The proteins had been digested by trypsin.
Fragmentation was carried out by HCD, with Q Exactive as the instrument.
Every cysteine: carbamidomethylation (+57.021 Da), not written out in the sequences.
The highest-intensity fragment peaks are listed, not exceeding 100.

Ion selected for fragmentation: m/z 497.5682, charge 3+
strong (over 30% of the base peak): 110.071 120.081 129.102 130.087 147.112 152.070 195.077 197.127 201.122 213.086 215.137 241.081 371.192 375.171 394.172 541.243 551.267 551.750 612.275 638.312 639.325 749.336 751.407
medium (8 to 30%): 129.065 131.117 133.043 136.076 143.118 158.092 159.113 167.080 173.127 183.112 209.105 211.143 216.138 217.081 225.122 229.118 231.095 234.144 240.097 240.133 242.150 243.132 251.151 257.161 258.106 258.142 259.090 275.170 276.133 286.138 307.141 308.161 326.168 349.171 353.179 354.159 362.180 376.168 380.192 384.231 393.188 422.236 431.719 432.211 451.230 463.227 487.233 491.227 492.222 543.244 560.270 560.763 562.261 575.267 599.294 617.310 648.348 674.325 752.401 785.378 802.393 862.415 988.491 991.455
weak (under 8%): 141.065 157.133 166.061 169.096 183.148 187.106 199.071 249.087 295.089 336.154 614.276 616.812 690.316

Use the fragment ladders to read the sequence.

Precursor neutral mass is 1489.683 Da (m/z 497.5682, charge state 3+).

The y-ion series, read from the C-terminus, with a start of 19.018 (water plus a proton):
y1 147.112: +128.094 = K
y2 307.141: +160.029 = C(+57.02)
y3 394.172: +87.031 = S
y4 541.243: +147.071 = F
y5 612.275: +71.032 = A
y6 749.336: +137.061 = H
y7 862.415: +113.079 = L/I
y8 991.455: +129.040 = E
Subtract the last y ion from the whole peptide (MH+): 499.24 = unidentified residues

These singly charged ions give only part of the sequence: {499.24}ELHAFSCK. L = Leu or Ile.

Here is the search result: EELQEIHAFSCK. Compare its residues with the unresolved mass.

499.24 = EELQ (calculated 499.228)
The whole peptide comes to 1489.687 Da, against 1489.683 measured.

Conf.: confident, 99%
Interpreted peaks: 110.071: imm. H | 120.081: imm. F | 129.102: y_1-H2O | 130.087: y_1-NH3 | 133.043: imm. C(cam) | 147.112: y_1 | 231.095: a_2 | 241.081: b_2-H2O | 259.090: b_2 | 307.141: y_2 | 353.179: int(ELQ-H2O) | 354.159: b_3-H2O | 362.180: int(EIH-H2O) | 371.192: int(ELQ) | 375.171: y_6++ | 376.168: y_3-H2O | 380.192: int(EIH) | 394.172: y_3 | 431.719: y_7++ | 451.230: int(EIHA) | 487.233: y_8-H2O++ | 541.243: y_4 | 551.267: y_9-H2O++ | 551.750: y_9-NH3++ | 560.270: y_9++ | 612.275: y_5 | 616.812: y_10++ | 749.336: y_6 | 862.415: y_7 | 991.455: y_8